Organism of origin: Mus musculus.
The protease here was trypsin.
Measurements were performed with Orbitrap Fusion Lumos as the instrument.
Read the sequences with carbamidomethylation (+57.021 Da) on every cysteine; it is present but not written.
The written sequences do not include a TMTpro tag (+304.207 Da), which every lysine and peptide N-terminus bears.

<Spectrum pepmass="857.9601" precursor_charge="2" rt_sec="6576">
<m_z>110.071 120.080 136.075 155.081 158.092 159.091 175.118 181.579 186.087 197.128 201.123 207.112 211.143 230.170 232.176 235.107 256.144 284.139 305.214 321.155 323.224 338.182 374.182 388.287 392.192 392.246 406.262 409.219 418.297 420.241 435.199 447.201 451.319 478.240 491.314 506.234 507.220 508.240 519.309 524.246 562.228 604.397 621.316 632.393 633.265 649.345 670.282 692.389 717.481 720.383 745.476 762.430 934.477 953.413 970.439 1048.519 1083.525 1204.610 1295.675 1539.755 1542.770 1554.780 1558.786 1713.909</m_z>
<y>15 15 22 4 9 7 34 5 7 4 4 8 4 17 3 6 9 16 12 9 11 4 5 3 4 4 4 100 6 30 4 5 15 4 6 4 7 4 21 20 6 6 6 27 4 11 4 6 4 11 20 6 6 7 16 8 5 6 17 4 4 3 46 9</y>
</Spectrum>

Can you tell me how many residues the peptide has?
Its length is 11 residues.

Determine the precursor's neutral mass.
Computed: 1713.906 Da. Method: (m/z − 1.00728) × 2.

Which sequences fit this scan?
DVLLPWYN[Deamidated]AYR (prob. 0.99)

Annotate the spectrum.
[(175.118, "y1"), (338.182, "y2"), (409.219, "y3"), (524.246, "y4"), (970.439, "y7"), (1083.525, "y8"), (1295.675, "y10"), (420.241, "b1"), (519.309, "b2"), (632.393, "b3"), (745.476, "b4"), (158.092, "y1-NH3"), (321.155, "y2-NH3"), (392.192, "y3-NH3"), (506.234, "y4-H2O"), (507.220, "y4-NH3"), (670.282, "y5-NH3"), (953.413, "y7-NH3"), (392.246, "a1"), (491.314, "a2"), (604.397, "a3"), (717.481, "a4"), (207.112, "int(AY-CO)"), (211.143, "int(LP)"), (235.107, "int(AY)"), (256.144, "int(PW-CO)"), (284.139, "int(PW)"), (447.201, "int(PWY)"), (562.228, "int(PWYN[Deamidated])"), (633.265, "int(PWYN[Deamidated]A)"), (136.075, "imm. Y"), (159.091, "imm. W"), (305.214, "intact tag")]

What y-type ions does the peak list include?
y1, y2, y3, y4, y7, y8 and y10.

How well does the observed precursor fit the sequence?
Calc. m/z 857.9598, error +0.3 ppm.